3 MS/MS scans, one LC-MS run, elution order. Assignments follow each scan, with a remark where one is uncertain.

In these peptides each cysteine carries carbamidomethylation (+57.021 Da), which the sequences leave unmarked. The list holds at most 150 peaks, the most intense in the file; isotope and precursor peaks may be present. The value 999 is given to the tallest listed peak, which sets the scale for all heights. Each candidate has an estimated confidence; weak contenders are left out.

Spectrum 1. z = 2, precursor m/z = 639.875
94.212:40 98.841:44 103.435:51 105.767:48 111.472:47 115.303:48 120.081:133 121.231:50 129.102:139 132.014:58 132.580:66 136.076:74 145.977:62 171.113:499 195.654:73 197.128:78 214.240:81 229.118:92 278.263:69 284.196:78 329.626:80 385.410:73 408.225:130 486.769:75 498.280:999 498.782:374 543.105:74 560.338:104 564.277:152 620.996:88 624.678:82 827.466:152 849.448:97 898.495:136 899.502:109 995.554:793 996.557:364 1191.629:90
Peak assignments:
560.338: y6
827.466: y9
898.495: y10
995.554: y11
498.280: y11^2
171.113: b2
284.196: b3
129.102: y1-H2O
498.782: y11^2 13C
899.502: y10 13C
996.557: y11 13C
Match: VALPAD[-18.0106]GIGAITAK
Reliability: 0.35
Runners-up: none of these, probability 0.65

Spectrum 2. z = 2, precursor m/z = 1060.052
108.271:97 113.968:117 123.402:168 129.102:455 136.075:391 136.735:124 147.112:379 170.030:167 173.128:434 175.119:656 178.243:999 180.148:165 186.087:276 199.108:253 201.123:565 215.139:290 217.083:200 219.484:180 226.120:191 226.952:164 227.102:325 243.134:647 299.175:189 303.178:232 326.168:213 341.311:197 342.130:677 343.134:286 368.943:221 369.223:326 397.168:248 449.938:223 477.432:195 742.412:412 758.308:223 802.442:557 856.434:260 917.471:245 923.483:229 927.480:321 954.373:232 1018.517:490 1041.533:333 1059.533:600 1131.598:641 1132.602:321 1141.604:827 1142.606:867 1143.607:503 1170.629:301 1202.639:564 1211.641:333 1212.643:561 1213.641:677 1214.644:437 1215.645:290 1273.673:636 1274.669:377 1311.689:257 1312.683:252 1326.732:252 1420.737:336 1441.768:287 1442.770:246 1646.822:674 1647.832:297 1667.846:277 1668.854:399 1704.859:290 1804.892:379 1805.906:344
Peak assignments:
175.119: y1
303.178: y2
802.442: y6
917.471: y7
1018.517: y8
1131.598: y9
1202.639: y10
1273.673: y11
1420.737: y12
1646.822: y14
1804.892: y16
201.123: b2
173.128: a2
1132.602: y9 13C
1274.669: y11 13C
1647.832: y14 13C
1805.906: y16 13C
Match: SIITGPEFAALTDEELKQR selected as M+1
Reliability: 0.90
Elemental formula: C93H152N24O32
Order not fixed by the main ion series: S1-I2, T4-G5, P6-E7, E14-K17

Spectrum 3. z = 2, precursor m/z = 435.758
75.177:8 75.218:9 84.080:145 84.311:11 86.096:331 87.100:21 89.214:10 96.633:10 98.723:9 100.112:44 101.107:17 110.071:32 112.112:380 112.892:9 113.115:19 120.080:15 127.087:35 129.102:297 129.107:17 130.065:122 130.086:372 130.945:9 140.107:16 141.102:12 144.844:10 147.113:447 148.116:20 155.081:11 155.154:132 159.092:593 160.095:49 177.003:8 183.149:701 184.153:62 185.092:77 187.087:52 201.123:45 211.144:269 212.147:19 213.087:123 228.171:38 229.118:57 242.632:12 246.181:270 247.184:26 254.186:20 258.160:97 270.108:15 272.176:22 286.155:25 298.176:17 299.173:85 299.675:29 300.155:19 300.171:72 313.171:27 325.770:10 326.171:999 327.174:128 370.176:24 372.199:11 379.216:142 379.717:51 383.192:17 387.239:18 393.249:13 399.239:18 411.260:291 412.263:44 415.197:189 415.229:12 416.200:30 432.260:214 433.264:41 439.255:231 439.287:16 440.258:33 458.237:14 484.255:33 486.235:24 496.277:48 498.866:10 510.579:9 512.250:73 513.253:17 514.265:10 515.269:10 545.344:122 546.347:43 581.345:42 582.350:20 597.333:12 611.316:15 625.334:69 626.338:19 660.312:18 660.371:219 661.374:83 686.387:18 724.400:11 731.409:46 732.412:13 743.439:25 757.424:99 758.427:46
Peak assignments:
147.113: y1
246.181: y2
432.260: y3
545.344: y4
660.371: y5
731.409: y6
140.107: b1
211.144: b2
326.171: b3
439.255: b4
625.334: b5
724.400: b6
129.102: y1-H2O
130.086: y1-NH3
228.171: y2-H2O
112.112: a1
183.149: a2
298.176: a3
411.260: a4
201.123: internal DI-CO
229.118: internal DI
258.160: internal WV-CO
272.176: internal IW-CO
286.155: internal WV
300.155: internal ADI
300.171: internal IW
399.239: internal IWV
415.197: internal DIW
486.235: internal ADIW
514.265: internal DIWV
84.080: imm. K-NH3
86.096: imm. L/I
101.107: imm. K
159.092: imm. W
87.100: imm. L/I 13C
113.115: a1 13C
148.116: y1 13C
160.095: imm. W 13C
184.153: a2 13C
212.147: b2 13C
247.184: y2 13C
327.174: b3 13C
412.263: a4 13C
416.200: internal DIW 13C
433.264: y3 13C
440.258: b4 13C
546.347: y4 13C
626.338: b5 13C
661.374: y5 13C
732.412: y6 13C
Match: [+26.0157]-LADIWVK
Reliability: 0.90
Order not fixed by the main ion series: none

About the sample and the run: The sample was obtained from Prevotella intermedia ATCC 25611 = DSM 20706. Sample conditions: strain: ATCC 25611; medium: brain-heart infusion and tryptic soy broth with hemin, vitamin K and cysteine; time: 24 h growth. Proteolysis: trypsin. Instrument | Orbitrap Fusion Lumos.